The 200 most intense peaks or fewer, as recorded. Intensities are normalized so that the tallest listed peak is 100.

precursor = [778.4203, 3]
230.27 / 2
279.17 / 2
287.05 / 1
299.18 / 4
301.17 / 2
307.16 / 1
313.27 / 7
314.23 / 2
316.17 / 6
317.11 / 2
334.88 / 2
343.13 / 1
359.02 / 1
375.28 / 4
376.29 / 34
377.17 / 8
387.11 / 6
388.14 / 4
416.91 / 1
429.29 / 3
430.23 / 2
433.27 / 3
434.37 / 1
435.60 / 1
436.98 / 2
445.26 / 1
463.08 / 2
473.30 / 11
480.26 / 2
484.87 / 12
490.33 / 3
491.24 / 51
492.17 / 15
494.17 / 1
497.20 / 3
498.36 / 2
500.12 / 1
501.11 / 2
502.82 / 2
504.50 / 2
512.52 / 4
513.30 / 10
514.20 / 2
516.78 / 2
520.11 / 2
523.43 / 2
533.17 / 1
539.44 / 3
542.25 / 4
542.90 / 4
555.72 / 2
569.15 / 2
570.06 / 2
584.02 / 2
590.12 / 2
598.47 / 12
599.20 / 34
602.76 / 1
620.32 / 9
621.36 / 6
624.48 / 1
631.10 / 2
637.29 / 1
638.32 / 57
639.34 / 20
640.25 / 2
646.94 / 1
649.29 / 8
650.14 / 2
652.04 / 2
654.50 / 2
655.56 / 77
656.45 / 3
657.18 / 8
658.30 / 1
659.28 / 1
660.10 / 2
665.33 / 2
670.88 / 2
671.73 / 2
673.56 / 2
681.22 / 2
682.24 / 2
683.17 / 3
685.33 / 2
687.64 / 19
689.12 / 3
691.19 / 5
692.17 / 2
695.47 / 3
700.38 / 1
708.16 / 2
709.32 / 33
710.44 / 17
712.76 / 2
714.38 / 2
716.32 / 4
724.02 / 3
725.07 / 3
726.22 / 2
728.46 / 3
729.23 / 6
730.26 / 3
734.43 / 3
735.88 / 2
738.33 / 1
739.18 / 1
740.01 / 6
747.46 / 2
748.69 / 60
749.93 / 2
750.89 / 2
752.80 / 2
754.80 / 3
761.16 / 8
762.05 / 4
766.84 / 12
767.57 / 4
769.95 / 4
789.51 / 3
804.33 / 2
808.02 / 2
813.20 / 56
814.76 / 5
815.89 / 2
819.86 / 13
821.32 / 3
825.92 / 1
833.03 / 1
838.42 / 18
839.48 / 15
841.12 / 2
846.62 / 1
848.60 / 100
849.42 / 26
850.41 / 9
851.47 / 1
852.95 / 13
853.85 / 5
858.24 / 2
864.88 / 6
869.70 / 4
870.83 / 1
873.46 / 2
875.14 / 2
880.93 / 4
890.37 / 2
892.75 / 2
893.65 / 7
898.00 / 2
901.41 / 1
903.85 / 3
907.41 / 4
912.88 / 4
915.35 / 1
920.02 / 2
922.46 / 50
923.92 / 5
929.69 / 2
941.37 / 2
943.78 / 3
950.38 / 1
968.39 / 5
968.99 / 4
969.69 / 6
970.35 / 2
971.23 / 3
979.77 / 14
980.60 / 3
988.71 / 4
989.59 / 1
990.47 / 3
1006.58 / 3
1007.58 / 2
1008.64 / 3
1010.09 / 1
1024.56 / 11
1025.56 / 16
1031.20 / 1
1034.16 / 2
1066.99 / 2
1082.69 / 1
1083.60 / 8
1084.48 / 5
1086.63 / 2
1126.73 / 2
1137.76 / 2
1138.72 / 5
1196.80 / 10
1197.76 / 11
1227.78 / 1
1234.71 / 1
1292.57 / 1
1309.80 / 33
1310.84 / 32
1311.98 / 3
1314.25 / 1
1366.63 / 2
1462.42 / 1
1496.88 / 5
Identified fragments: y1+ at 376.29, y1+ isotope at 377.17, y2-H2O+ at 473.30, b8++ at 484.87, y2+ at 491.24, y2+ isotope at 492.17, b3+ at 497.20, b9++ at 542.25, b10++ at 599.20, y3-H2O+ at 620.32, y3+ at 638.32, y3+ isotope at 639.34, b11++ at 655.56, b5-H2O+ at 665.33, y4+ at 709.32, y4+ isotope at 710.44, b12++ at 748.69, y11++ at 761.16, b13++ at 813.20, y5+ at 838.42, b14++ at 848.60, b15++ at 922.46, b8+ at 968.39, b16++ at 979.77, y6+ at 1024.56, b9+ at 1083.60, b9+ isotope at 1084.48, b11+ at 1309.80, b11+ isotope at 1310.84
Proposed peptide: [TMT6plex]-GPLGEEGVDLLWEAFDK[TMT6plex]
How sure: firm
PTMs: a TMT 6/10/11-plex tag on the N-terminus and a TMT 6/10/11-plex tag on K17
Calculated mass: 2332.2357 Da
Backbone bonds with an ion: 11 of 16
Source protein: Dynein heavy chain 6 (PAPYR_5075, A0ABQ8UIG7)
Position in protein: 2079-2095
Taxon: Paratrimastix pyriformis
Precursor neutral mass: 2332.239 Da
Order not shown by the fragments: G1-L3, G4-E6, G7-V8

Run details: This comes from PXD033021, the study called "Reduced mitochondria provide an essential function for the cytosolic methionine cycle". Species sampled: Paratrimastix pyriformis. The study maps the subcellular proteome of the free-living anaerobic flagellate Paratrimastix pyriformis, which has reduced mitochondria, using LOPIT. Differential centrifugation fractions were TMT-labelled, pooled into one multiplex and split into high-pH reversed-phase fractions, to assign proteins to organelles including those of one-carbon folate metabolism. Sample conditions: material: cells; tmt channels: differential centrifugation subcellular fractions (LOPIT). Proteolysis was carried out with trypsin. Fragmentation was carried out by CID, with Orbitrap Fusion as the instrument. Low-resolution MS/MS; allow 0.5 m/z on fragment masses.